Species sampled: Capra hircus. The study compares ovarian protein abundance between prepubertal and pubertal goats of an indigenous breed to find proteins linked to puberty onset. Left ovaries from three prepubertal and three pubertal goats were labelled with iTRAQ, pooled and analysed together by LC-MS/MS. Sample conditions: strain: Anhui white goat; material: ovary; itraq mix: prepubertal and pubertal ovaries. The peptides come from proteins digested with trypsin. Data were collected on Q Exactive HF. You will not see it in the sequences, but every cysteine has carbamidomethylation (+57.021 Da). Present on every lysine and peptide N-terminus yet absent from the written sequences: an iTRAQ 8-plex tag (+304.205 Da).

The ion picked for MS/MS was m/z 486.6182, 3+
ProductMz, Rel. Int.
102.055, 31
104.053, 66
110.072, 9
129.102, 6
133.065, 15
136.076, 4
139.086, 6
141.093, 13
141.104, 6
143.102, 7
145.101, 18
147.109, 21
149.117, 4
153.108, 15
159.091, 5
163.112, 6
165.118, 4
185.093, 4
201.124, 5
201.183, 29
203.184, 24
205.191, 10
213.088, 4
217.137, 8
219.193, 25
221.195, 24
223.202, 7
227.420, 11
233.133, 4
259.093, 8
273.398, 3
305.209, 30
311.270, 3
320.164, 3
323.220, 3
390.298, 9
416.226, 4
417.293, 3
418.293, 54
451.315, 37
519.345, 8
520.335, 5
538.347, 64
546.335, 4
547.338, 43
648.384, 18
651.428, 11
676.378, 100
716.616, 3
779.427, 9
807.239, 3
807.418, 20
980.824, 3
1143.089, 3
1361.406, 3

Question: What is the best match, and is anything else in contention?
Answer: IEEMLSK [almost certain, 98%]

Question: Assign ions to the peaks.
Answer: 102.055: immonium E, 104.053: immonium M, 201.124: int LS, 259.093: int EE, 305.209: whole tag, 390.298: a(1), 418.293: b(1), 451.315: y(1), 519.345: a(2), 520.335: y(2)-H2O, 538.347: y(2), 547.338: b(2), 648.384: a(3), 651.428: y(3), 676.378: b(3), 779.427: a(4), 807.418: b(4)

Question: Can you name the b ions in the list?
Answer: b1, b2, b3 and b4.